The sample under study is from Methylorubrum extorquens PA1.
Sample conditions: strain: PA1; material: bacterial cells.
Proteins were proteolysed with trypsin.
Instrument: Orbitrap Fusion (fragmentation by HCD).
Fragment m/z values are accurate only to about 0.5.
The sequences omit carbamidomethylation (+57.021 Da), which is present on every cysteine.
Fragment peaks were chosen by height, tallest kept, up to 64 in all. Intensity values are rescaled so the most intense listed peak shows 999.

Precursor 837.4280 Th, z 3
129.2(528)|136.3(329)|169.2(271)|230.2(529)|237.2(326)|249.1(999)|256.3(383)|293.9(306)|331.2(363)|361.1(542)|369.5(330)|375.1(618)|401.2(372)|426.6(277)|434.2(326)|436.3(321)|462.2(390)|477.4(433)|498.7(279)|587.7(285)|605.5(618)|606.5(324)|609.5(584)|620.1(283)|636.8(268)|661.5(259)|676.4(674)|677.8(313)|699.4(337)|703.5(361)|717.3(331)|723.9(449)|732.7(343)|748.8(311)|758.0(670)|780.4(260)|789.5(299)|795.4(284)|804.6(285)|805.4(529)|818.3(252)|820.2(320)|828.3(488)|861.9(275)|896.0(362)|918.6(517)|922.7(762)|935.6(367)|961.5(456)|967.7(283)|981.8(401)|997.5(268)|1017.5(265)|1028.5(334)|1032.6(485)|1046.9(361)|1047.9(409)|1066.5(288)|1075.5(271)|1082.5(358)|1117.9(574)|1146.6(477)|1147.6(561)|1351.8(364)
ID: YLAAELLEEKGFEVIEAETAER 99%
Chemical formula: C112H176N26O39; Monoisotopic mass: 2509.2588 Da; Error: +1.3 ppm; Share of listed intensity explained: 27%; Bond coverage: 12 of 21; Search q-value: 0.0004; Order not shown by the fragments: Y1-L2, E5-L6, L7-E8, K10-G11, E18-R22
Annotation: 676.4 [y6], 605.5 [y5], 609.5 [b11^2+], 1117.9 [y20^2+], 805.4 [y7], 918.6 [y8], 1032.6 [b9], 1146.6 [y10], 401.2 [b4-H2O], 1046.9 [y18^2+], 136.3 [imm Y], 606.5 [y5 isotope], 804.6 [y14^2+], 795.4 [y14-H2O^2+], 1017.5 [y9], 661.5 [b6]